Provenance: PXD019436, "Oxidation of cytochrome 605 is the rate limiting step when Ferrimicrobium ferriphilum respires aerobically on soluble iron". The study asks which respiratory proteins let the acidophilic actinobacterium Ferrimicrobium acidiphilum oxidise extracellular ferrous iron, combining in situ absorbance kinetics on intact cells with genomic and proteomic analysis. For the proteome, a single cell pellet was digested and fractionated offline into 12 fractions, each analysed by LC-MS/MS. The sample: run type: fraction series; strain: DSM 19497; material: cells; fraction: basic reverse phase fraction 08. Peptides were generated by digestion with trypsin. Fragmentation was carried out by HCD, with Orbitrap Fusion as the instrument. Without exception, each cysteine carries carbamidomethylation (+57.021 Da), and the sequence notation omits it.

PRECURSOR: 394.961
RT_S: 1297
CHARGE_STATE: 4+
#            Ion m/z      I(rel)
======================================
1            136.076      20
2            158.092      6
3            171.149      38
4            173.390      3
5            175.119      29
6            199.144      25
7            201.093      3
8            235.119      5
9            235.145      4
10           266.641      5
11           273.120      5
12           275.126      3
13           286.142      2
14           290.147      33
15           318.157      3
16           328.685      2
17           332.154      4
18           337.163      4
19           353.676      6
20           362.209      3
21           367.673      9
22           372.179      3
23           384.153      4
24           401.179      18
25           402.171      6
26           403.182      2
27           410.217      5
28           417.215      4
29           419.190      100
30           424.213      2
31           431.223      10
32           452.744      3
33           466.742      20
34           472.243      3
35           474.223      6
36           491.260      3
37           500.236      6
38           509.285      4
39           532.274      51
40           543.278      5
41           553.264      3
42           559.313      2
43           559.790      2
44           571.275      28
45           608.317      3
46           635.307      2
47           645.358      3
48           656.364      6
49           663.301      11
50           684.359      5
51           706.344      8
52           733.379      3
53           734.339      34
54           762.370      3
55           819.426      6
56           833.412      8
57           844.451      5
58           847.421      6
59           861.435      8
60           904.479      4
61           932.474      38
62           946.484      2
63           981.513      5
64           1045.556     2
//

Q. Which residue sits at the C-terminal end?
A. R, arginine.

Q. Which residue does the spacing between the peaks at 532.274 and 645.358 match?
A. Delta = 113.084; match: leucine or isoleucine (L/I) (residue mass 113.084).

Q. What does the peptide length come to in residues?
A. The peptide has 14 residues.

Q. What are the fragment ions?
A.
136.076 → imm. Y
158.092 → y1-NH3
171.149 → a2
175.119 → y1
199.144 → b2
201.093 → y3-H2O²⁺
235.119 → int(PH)
266.641 → y4²⁺
273.120 → y2-NH3
275.126 → int(HH)
290.147 → y2
337.163 → int(HGAA)
362.209 → b3
372.179 → int(PHH)
401.179 → y3-H2O
403.182 → int(HHGA)
419.190 → y3
431.223 → b8²⁺
466.742 → b9²⁺
491.260 → y9²⁺
500.236 → int(PHHGA)
532.274 → y4
559.790 → y10²⁺
571.275 → int(PHHGAA)
608.317 → y11²⁺
645.358 → y5
733.379 → b6
844.451 → y8
861.435 → b8
904.479 → a9
932.474 → b9
981.513 → y9
1045.556 → b10

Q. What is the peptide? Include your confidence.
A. VVYPHHGAAIIEDR
Probability: 99%

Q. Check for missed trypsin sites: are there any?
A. None.